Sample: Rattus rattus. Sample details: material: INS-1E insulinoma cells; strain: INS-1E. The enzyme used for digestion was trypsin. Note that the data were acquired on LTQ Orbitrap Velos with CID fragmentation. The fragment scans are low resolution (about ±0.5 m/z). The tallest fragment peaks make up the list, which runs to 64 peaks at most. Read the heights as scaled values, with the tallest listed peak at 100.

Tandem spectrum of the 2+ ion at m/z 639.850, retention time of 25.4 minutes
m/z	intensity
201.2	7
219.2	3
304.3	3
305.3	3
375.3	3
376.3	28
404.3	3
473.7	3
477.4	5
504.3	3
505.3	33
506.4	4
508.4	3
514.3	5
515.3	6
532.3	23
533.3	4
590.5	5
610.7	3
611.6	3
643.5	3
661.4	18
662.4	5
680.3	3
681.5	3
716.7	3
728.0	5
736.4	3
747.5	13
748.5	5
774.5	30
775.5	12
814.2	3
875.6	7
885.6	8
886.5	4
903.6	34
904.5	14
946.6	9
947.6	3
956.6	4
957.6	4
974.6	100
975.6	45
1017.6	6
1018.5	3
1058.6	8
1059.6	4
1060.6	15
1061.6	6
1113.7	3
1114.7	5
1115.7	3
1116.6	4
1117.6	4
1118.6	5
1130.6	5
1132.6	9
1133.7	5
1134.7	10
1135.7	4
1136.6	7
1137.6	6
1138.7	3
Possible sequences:
#1 (+304.21)-AEIEQAASR	0.99
Formula: C46[13C]7H91N16[15N]O19
Monoisotopic mass: 1277.6882 Da
Explained intensity: 47%
Bonds covered: 7 of 8
Order taken from the database: S8-R9
Fragment ions: y4 (404.3), y5 (532.3), y6 (661.4), y7 (774.5), y8 (903.6), b1 (376.3), b2 (505.3), b4 (747.5), b5 (875.6), b6 (946.6), b7 (1017.6), y5-18 (514.3), y5-17 (515.3), y6-18 (643.5), y8-18 (885.6), a2 (477.4), a3 (590.5), b2 M+1 (506.4), y5 M+1 (533.3), y6 M+1 (662.4), b4 M+1 (748.5), y7 M+1 (775.5), y8 M+1 (904.5), b6 M+1 (947.6), b7 M+1 (1018.5)